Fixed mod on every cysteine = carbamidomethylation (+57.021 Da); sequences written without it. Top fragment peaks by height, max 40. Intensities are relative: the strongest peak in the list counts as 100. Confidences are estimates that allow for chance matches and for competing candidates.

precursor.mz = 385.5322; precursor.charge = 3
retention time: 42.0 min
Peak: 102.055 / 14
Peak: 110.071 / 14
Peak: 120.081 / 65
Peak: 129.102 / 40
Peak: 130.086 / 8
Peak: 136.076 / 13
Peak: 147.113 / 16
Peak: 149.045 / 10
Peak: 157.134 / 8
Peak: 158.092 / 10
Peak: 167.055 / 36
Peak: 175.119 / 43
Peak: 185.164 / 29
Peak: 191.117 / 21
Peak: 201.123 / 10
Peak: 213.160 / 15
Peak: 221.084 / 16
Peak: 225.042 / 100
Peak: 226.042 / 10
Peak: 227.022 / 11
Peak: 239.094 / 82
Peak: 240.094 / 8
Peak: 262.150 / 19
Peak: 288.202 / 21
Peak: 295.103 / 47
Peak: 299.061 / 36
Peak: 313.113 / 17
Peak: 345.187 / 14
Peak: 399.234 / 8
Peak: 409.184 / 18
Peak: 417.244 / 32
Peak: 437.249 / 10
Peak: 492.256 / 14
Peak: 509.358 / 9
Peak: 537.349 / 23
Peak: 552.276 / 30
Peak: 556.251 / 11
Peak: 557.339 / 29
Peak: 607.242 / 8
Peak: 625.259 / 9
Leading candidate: HTVDDGLELR [80%] / LKDLEFM(ox)SR [10%]
Different peptides fit this precursor.
Neutral mass: 1153.575 Da
Peak assignments under the best match: 175.119 is y1, 288.202 is y2, 417.244 is y3, 625.259 is b6, 158.092 is y1-NH3, 399.234 is y3-H2O, 607.242 is b6-H2O, 102.055 is Imm-E, 110.071 is Imm-H

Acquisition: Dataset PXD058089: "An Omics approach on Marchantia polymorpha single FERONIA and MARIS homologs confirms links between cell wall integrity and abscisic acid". In terms of species, the sample is from Marchantia polymorpha. The sample: run type: fraction series; material: thallus with rhizoids; pooled conditions: Tak-1, Tak-2, Mpfer-1, Mpmri-1; extract: strong cation exchange fractionation; fraction: SCX fraction 8. Protease: trypsin. For these measurements the instrument was Q Exactive Plus and fragmentation was done by HCD.